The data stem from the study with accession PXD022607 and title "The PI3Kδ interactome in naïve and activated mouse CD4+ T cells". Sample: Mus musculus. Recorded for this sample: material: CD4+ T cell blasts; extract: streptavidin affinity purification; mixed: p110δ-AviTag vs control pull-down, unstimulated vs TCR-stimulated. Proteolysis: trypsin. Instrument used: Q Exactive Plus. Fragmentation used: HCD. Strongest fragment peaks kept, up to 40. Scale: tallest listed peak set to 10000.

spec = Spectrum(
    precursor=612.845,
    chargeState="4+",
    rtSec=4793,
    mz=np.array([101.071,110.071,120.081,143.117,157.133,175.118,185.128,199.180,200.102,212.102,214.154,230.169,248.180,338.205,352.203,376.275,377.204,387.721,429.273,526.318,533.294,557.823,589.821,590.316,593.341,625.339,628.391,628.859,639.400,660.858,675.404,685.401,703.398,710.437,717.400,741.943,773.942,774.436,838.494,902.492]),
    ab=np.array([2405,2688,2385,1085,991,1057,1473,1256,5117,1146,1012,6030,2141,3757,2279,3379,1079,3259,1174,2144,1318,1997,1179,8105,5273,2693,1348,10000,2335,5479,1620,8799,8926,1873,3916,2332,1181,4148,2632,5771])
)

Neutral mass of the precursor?
That works out to 2447.351 Da: (m/z − 1.00728) × 4.

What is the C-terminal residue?
Lysine, written K.

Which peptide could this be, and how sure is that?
{"(+229.16)-M(+15.99)VGGIAQIIAAQEEM(+15.99)LRK(+229.16)": "confident"}

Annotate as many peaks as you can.
101.071 → immonium Q
157.133 → int. IA-CO
185.128 → int. IA
200.102 → int. AQ
230.169 → tag ion
376.275 → y(1)
377.204 → b(1)
526.318 → b(4)-CH4SO
533.294 → b(3)
557.823 → y(7)-CH4SO^2
589.821 → y(7)^2
590.316 → b(4)
593.341 → y(8)-CH4SO^2
625.339 → y(8)^2
628.859 → y(9)-CH4SO^2
639.400 → b(5)-CH4SO
660.858 → y(9)^2
675.404 → a(5)
685.401 → y(10)-CH4SO^2
703.398 → b(5)
710.437 → b(6)-CH4SO
717.400 → y(10)^2
741.943 → y(11)-CH4SO^2
773.942 → y(11)^2
774.436 → b(6)
838.494 → b(7)-CH4SO
902.492 → b(7)

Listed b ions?
b1, b3, b4, b5, b6 and b7.

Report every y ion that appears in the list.
y1, y7, y8, y9, y10 and y11.

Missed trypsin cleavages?
The missed-cleavage count is 1, with no cut after R17.

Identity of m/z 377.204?
The peak at m/z 377.204 is assigned to b(1), which represents the first residue (M), charge 1+.